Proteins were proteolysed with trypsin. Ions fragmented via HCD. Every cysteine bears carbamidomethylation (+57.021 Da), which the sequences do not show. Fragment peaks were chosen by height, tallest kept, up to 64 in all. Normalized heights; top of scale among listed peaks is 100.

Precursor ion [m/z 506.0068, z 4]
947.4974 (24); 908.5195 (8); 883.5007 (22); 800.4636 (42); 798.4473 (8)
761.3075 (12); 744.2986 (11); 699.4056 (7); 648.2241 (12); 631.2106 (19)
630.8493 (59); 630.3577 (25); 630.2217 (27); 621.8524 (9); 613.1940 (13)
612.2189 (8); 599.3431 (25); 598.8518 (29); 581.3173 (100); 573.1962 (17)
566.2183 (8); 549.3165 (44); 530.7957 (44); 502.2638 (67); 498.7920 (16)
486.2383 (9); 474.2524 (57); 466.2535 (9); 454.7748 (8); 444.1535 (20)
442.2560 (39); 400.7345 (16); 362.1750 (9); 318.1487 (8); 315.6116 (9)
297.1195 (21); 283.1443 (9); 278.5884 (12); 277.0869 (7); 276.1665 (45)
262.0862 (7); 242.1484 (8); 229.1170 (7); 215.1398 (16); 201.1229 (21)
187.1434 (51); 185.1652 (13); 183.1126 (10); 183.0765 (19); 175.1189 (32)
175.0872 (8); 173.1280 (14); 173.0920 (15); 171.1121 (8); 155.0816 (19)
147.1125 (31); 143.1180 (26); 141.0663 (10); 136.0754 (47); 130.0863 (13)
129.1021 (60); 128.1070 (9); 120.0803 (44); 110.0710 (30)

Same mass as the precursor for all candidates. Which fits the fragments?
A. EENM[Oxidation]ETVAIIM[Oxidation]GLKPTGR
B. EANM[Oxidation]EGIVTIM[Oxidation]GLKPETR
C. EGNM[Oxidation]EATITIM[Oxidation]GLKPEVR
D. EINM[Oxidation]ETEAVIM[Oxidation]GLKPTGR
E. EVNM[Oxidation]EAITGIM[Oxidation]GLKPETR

B. Matching the b and y ions to the spectrum gives 1 for A, 13 for B, 2 for C, 1 for D and 10 for E.

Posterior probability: 0.99
Interpreted peaks:
143.1180 internal GI-CO
171.1121 internal GI
173.0920 a2
173.1280 internal VT-CO
175.1189 y1
183.0765 b2-H2O
183.1126 internal VT-H2O
187.1434 internal TI-CO
201.1229 internal VT
215.1398 internal TI
262.0862 internal NM[Oxidation]
276.1665 y2
277.0869 internal M[Oxidation]E
297.1195 b3-H2O
318.1487 internal IM[Oxidation]G
362.1750 internal TIM[Oxidation]
400.7345 y7 2+
442.2560 y8-CH4SO 2+
444.1535 b4-H2O
474.2524 y8 2+
498.7920 y9-CH4SO 2+
502.2638 y4
530.7957 y9 2+
549.3165 y10-CH4SO 2+
573.1962 b5-H2O
581.3173 y10 2+
598.8518 y11-CH4SO 2+
621.8524 y11-H2O 2+
630.2217 b6-H2O
630.3577 y5
630.8493 y11 2+
648.2241 b6
761.3075 b7
800.4636 y7
883.5007 y8-CH4SO
947.4974 y8